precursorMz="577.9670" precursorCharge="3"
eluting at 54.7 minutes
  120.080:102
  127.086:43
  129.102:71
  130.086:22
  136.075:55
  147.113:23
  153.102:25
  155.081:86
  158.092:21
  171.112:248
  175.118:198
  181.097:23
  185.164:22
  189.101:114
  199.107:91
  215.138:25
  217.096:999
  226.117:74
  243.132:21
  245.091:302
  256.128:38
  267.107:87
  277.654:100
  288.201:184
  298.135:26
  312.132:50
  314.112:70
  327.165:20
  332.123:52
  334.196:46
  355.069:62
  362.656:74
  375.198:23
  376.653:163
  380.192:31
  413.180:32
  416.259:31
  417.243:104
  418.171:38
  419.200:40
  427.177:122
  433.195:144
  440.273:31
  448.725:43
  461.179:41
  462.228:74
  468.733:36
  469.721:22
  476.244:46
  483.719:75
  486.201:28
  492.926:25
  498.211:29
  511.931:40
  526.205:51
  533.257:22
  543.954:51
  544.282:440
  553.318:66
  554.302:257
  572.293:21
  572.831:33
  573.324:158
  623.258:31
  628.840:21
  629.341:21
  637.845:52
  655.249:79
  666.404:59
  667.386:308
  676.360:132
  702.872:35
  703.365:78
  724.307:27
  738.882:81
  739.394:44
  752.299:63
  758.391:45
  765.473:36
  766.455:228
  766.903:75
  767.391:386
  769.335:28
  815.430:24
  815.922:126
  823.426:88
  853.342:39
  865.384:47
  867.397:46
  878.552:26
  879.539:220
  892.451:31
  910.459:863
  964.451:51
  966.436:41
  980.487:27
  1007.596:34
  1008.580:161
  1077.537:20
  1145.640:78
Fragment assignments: 175.118 = y1 | 288.201 = y2 | 417.243 = y3 | 554.302 = y4 | 277.654 = y4++ | 667.386 = y5 | 334.196 = y5++ | 766.455 = y6 | 879.539 = y7 | 440.273 = y7++ | 1008.580 = y8 | 1145.640 = y9 | 573.324 = y9++ | 637.845 = y10++ | 703.365 = y11++ | 738.882 = y12++ | 492.926 = y12+++ | 767.391 = y13++ | 511.931 = y13+++ | 815.922 = y14++ | 544.282 = y14+++ | 199.107 = b2 | 256.128 = b3 | 327.165 = b4 | 724.307 = b7 | 362.656 = b7++ | 853.342 = b8 | 427.177 = b8++ | 966.436 = b9 | 483.719 = b9++ | 533.257 = b10++ | 158.092 = y1-NH3 | 628.840 = y10-H2O++ | 758.391 = y13-H2O++ | 181.097 = b2-H2O | 418.171 = b8-H2O++ | 171.112 = a2 | 572.293 = parent-NH3+++ | 127.086 = internal PG-CO | 155.081 = internal PG | 215.138 = internal EL-CO | 226.117 = internal PGA | 243.132 = internal EL | 267.107 = internal EH | 380.192 = internal HEL | 486.201 = internal PGAME | 623.258 = internal PGAMEH | 629.341 = y10-H2O++ isotope
Leading candidate: TPGAMEHELVLHQ[Deamidated]LR, 98%
Elemental formula: C75H122N22O23S | Error: +1.0 ppm | Intensity explained: 50% | Bonds covered: 14 of 14 | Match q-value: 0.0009 | Order not shown by the fragments: none

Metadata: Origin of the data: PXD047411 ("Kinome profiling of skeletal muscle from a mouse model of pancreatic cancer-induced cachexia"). The biological material was derived from Mus musculus. Conditions of this sample: strain: C57BL/6J; material: quadriceps muscle; extract: multiplexed kinase inhibitor bead enrichment. Digestion enzyme: trypsin. Acquisition: HCD on Q Exactive HF.